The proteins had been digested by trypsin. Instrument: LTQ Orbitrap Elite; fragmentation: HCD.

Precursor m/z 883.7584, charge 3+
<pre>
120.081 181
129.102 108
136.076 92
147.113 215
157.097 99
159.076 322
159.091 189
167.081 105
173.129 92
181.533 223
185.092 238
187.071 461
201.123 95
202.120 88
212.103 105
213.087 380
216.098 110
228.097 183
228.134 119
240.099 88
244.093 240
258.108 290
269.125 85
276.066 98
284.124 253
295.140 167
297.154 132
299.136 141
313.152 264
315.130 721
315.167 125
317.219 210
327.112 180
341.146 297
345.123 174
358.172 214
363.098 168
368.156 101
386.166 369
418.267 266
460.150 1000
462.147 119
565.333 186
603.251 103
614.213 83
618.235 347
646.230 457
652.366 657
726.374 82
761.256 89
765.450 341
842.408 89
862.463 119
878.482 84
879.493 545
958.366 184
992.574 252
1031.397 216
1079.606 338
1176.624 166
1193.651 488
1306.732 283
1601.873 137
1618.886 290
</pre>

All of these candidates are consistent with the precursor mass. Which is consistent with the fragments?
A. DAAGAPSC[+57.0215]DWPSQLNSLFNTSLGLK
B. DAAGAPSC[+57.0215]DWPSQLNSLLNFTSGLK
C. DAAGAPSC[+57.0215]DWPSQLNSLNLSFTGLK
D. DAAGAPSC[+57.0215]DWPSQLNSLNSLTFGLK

C, namely DAAGAPSC[+57.0215]DWPSQLNSLNLSFTGLK. The number of matched b and y ions is 13 for A, 14 for B, 17 for C and 15 for D.

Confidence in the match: 99%
Interpreted peaks: 147.113 = y1+; 317.219 = y3+; 418.267 = y4+; 565.333 = y5+; 652.366 = y6+; 765.450 = y7+; 879.493 = y8+; 992.574 = y9+; 1079.606 = y10+; 1193.651 = y11+; 1306.732 = y12+; 1618.886 = y15+; 187.071 = b2+; 258.108 = b3+; 315.130 = b4+; 386.166 = b5+; 1031.397 = b10+; 129.102 = y1-H2O+; 201.123 = y4-NH3++; 862.463 = y8-NH3+; 1176.624 = y11-NH3+; 240.099 = b3-H2O+; 368.156 = b5-H2O+; 159.076 = a2+; 358.172 = a5+; 157.097 = int(PS-CO); 167.081 = int(PS-H2O); 185.092 = int(PS); 216.098 = int(SQ); 228.134 = int(LN); 276.066 = int(C[+57.0215]D); 295.140 = int(PSQ-H2O); 297.154 = int(AGAP); 313.152 = int(PSQ); 315.167 = int(LNS); 327.112 = int(PSC[+57.0215]-H2O); 345.123 = int(PSC[+57.0215]); 363.098 = int(SC[+57.0215]D); 460.150 = int(PSC[+57.0215]D); 462.147 = int(C[+57.0215]DW); 646.230 = int(PSC[+57.0215]DW); 120.081 = immonium F; 159.091 = immonium W